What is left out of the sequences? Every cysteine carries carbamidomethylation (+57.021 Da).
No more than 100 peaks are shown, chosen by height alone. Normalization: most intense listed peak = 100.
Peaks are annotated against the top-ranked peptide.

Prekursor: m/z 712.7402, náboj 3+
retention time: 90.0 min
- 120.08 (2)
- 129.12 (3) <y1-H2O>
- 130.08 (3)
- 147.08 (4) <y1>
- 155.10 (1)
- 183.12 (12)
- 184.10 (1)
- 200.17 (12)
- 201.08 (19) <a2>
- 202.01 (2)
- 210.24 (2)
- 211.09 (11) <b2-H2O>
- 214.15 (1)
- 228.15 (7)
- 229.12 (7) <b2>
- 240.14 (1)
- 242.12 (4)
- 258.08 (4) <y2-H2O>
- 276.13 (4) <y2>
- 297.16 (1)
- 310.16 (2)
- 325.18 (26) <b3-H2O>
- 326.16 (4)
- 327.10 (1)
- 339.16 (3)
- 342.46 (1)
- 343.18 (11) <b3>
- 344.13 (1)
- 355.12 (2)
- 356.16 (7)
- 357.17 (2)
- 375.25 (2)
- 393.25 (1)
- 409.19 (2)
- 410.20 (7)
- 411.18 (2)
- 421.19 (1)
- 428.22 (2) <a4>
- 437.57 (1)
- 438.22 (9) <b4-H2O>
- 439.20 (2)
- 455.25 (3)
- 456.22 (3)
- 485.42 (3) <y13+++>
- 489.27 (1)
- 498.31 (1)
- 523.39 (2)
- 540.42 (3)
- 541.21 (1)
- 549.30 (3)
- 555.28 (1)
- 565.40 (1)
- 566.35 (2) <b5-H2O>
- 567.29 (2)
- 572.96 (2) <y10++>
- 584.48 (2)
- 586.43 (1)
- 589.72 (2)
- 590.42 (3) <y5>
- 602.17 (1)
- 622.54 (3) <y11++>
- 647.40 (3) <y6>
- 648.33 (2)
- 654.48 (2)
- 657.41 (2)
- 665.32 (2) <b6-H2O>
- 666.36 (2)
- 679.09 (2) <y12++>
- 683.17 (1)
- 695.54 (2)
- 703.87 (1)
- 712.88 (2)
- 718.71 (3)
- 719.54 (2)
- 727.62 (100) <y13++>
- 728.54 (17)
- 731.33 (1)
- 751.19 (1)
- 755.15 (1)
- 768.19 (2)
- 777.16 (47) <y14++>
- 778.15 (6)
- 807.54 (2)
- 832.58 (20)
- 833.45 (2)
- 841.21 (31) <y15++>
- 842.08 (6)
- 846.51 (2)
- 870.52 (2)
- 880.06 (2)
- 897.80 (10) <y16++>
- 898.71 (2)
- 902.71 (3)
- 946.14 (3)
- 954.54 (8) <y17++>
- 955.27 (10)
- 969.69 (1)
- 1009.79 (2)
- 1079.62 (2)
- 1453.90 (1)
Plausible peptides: {"EVNLQVPLVVRLEGTNVEK": "secure"}
Elemental formula: C94H162N26O30; Theoretical neutral mass: 2135.1950 Da; Mass error: +1.8 ppm; Explained intensity: 59%; Bond coverage: 12 of 18; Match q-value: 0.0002; Precursor neutral mass: 2135.199 Da; Residues the ladder does not order: E1-V2, V10-E13, T15-V17

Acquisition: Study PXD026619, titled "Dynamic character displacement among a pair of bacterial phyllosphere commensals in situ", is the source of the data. Organisms in this study: Rhizobium sp. Leaf68 and Sphingomonas sp. Leaf257. Proteins were digested with trypsin. The spectra come from Orbitrap Fusion, and fragmentation was by HCD. Fragment masses are of low resolution, good to about 0.5 m/z.